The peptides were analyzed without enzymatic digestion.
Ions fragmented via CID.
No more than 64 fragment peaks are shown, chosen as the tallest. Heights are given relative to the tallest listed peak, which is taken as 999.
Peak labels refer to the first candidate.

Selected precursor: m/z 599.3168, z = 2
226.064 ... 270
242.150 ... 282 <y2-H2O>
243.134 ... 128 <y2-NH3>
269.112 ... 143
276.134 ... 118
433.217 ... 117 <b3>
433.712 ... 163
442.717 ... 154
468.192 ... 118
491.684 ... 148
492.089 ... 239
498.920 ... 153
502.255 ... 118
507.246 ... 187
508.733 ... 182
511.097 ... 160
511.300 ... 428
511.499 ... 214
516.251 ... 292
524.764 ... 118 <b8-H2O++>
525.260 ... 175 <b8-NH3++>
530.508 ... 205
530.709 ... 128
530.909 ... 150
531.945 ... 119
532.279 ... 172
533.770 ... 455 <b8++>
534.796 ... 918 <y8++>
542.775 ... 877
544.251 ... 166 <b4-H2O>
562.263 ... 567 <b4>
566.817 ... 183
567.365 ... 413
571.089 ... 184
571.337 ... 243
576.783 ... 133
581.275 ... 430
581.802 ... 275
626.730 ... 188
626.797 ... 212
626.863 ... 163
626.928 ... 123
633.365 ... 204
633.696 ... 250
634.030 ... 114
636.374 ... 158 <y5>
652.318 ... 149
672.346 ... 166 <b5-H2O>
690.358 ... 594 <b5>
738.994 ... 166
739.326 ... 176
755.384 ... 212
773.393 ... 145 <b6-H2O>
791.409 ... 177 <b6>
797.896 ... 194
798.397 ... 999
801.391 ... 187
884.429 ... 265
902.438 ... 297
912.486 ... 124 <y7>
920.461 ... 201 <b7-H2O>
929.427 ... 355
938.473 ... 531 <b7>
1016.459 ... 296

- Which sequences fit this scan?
  ERFEKTFQL
Estimated probability: 99%
Alternative assignments: none

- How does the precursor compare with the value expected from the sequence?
  Using the theoretical m/z of 599.3168, one obtains an error of +0.1 ppm.

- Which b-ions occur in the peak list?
  b3, b4, b5, b6, b7 and b8.

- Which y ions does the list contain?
  y5, y7 and y8.